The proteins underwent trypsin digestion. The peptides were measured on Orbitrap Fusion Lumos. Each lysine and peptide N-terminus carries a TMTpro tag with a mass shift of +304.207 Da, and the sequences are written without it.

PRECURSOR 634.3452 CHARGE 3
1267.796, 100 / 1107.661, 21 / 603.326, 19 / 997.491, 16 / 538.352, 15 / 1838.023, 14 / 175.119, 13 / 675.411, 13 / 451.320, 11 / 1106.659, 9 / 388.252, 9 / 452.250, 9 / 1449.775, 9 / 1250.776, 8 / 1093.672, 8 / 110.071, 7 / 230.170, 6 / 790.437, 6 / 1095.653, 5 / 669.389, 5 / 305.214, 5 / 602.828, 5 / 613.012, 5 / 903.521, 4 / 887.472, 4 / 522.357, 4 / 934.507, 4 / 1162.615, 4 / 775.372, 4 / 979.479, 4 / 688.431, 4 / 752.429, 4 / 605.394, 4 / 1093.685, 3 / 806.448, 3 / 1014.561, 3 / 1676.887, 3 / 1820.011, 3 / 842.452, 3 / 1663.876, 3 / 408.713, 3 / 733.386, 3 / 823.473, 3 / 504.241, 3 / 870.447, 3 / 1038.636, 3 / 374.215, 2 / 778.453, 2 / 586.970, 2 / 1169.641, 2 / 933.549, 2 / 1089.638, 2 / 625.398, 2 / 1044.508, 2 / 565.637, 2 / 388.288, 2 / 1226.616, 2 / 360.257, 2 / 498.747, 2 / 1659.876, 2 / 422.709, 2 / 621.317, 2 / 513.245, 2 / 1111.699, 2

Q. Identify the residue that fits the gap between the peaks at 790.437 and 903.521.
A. Gap 113.084: leucine or isoleucine (L/I), residue mass 113.084.

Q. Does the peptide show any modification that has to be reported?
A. The answer is yes: oxidation on M1.

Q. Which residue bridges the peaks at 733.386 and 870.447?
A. The gap comes to 137.061. The residue that fits is histidine (H), residue mass 137.059.

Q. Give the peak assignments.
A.
H immonium 110.071
cleaved tag 305.214
y1 451.320
b1 452.250
y2 538.352
precursor-CH4SO(3+) 613.012
b4-CH4SO 669.389
y3 675.411
b4 733.386
y4 790.437
b5-CH4SO 806.448
a5 842.452
b5 870.447
y5 903.521
b6-CH4SO 934.507
y6-NH3 1014.561
b8-CH4SO 1162.615
b8 1226.616
y10 1449.775

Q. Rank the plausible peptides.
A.
- M(ox)PPSHQLDHSK (very high)

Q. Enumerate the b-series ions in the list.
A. b1, b4, b5 and b8.

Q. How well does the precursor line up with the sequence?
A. Referenced to the computed m/z of 634.3447, the error is +0.8 ppm.